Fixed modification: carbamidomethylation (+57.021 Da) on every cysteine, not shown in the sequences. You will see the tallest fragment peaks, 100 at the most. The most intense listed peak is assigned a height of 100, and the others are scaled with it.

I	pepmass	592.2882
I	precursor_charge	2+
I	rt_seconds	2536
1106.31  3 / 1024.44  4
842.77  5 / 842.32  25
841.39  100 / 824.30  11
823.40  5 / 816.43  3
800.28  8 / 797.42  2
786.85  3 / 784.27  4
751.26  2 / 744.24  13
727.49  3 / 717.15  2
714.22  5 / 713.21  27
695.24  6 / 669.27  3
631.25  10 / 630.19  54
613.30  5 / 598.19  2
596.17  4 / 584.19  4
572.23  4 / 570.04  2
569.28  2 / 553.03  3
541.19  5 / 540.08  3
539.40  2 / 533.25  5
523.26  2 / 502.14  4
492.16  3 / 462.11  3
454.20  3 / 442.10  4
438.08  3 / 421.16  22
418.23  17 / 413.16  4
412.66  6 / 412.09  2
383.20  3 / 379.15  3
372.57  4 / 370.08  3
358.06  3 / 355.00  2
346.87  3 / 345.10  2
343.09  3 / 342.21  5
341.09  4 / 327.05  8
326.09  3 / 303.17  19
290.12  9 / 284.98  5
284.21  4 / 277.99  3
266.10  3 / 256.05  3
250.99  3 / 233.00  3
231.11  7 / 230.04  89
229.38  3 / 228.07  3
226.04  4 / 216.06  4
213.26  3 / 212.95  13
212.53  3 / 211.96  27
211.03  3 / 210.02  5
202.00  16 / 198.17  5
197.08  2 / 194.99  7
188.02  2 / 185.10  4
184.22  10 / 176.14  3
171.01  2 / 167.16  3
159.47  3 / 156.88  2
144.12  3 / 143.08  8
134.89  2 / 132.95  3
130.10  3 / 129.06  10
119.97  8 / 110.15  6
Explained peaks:
y2 +RK: 303.17
y3 +D: 418.23
y4 +D: 533.25
y5 +P: 630.19
y6 +N: 744.24
y7 +P: 841.39
y7^2: 421.16
b2 +DN: 230.04
y1-H2O: 129.06
y5-NH3: 613.30
y7-H2O: 823.40
y7-NH3: 824.30
b2-H2O: 211.96
b3-NH3: 326.09
a2: 202.00
y5 M+1: 631.25
y7 M+1: 842.32
Possible sequences:
- DNLPNPDDRK: 99%
Modifications: none | Calculated monoisotopic mass: 1182.5629 Da | Precursor error: -0.9 ppm | Matched intensity: 56% | Bond coverage: 7 of 9 | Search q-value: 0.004 | Order not shown by the fragments: D1-N2, R9-K10

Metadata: The digesting enzyme was trypsin. Fragmentation: HCD. Fragment masses are of low resolution, good to about 0.5 m/z.